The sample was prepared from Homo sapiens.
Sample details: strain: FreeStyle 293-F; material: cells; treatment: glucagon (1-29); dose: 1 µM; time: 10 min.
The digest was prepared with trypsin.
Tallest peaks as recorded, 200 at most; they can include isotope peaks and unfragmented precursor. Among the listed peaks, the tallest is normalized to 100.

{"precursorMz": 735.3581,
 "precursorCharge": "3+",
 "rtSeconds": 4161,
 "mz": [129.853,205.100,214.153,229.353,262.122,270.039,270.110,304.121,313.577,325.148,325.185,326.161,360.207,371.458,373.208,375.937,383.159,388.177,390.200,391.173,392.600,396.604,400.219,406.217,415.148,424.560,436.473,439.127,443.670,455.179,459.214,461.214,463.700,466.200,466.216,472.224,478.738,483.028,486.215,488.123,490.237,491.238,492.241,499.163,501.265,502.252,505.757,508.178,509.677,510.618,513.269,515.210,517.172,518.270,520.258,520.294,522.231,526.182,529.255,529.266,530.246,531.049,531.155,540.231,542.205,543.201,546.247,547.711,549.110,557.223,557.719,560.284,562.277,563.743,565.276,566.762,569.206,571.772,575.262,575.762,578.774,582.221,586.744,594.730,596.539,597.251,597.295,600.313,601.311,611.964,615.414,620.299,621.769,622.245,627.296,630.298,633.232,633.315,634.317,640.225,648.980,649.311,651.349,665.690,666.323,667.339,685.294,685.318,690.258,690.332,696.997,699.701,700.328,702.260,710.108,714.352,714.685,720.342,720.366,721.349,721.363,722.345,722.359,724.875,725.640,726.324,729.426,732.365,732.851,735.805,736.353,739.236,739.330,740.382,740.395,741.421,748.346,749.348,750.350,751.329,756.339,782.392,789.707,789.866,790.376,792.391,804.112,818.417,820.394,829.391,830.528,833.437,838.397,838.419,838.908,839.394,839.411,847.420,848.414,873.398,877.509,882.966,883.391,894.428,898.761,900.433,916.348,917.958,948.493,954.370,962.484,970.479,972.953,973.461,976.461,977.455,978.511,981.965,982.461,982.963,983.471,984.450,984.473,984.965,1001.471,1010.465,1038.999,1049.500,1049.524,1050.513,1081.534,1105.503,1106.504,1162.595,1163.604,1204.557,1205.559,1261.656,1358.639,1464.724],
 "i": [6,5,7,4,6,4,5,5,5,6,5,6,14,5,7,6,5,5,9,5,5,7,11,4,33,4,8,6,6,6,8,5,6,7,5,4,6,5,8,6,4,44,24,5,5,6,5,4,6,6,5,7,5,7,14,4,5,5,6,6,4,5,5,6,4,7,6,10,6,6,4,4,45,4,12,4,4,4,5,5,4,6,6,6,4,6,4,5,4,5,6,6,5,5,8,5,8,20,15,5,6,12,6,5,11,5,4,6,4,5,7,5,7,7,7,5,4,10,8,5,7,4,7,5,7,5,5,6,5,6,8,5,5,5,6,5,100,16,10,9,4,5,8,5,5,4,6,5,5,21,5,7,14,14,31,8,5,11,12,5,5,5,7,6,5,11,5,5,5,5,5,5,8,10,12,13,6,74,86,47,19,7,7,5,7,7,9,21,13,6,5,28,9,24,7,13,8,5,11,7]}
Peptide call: [Carbamidomethyl]-AIGTEPDSDVLSEIMHSFAK
Probability: 0.40
Alternatives: another sequence or form, 0.60
Interpreted peaks: 214.153: a2 | 400.219: b4 | 415.148: int PDSD | 501.265: a5 | 529.266: b5 | 627.296: int PDSDVL | 720.342: y6 | 721.349: y6 13C | 732.365: y13++ | 789.866: y14++ | 829.391: y15-H2O++ | 833.437: y7 | 838.397: y15++ | 894.428: y16-NH3++ | 962.484: y8 | 972.953: y18-H2O++ | 973.461: y18-NH3++ | 981.965: y18++ | 982.461: y18++ 13C | 982.963: y18++ 13C2 | 983.471: y18++ 13C3 | 1049.500: y9 | 1162.595: y10 | 1163.604: y10 13C | 1261.656: y11